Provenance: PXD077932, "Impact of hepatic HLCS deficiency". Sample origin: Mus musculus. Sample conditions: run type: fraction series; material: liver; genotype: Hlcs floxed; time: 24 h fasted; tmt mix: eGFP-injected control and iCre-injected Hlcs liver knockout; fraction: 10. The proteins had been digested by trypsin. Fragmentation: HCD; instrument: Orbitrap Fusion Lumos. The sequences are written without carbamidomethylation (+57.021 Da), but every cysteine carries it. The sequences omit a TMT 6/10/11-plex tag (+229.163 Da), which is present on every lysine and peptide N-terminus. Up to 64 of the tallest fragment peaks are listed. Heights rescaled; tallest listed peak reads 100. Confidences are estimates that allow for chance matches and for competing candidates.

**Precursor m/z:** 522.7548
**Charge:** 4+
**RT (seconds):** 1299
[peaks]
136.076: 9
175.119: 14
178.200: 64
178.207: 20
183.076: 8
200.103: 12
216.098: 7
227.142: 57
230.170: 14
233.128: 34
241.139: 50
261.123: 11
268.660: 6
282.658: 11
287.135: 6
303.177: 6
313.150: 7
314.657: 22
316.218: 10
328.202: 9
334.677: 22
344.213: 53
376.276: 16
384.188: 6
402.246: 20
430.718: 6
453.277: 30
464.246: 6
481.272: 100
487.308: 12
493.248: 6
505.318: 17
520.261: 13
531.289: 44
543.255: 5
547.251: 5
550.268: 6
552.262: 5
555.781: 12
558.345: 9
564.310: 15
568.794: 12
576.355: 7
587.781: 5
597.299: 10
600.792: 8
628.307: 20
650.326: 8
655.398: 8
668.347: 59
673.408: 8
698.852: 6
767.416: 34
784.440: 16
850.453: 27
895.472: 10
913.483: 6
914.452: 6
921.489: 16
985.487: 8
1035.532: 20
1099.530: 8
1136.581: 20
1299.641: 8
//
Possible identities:
1. NHM[+15.9949]PYTNAM[+15.9949]VHEVQR, probability 99%
Modified residues: oxidation on M3 and oxidation on M9
Monoisotopic mass: 2086.9880 Da
Precursor error: +1.0 ppm
Explained intensity: 67%
Bond coverage: 13 of 14
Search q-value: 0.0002
Peaks accounted for:
m/z 136.076: imm(Y)
m/z 175.119: y1
m/z 216.098: internal TN
m/z 230.170: tag ion
m/z 233.128: internal PY-CO
m/z 241.139: b2 2+
m/z 261.123: internal PY
m/z 287.135: internal TNA
m/z 303.177: y2
m/z 314.657: b3 2+
m/z 316.218: a1
m/z 334.677: y5 2+
m/z 344.213: b1
m/z 402.246: y3
m/z 453.277: a2
m/z 464.246: b2-NH3
m/z 481.272: b2
m/z 493.248: y8 2+
m/z 531.289: y4
m/z 543.255: b7-H2O 2+
m/z 547.251: internal PYTNA
m/z 550.268: y9 2+
m/z 552.262: b7 2+
m/z 564.310: b3-CH4SO
m/z 568.794: y10-CH4SO 2+
m/z 587.781: b8 2+
m/z 600.792: y10 2+
m/z 628.307: b3
m/z 668.347: y5
m/z 767.416: y6
m/z 850.453: y7-CH4SO
m/z 914.452: y7
m/z 921.489: y8-CH4SO
m/z 985.487: y8
m/z 1035.532: y9-CH4SO
m/z 1099.530: y9
m/z 1136.581: y10-CH4SO
m/z 1299.641: y11-CH4SO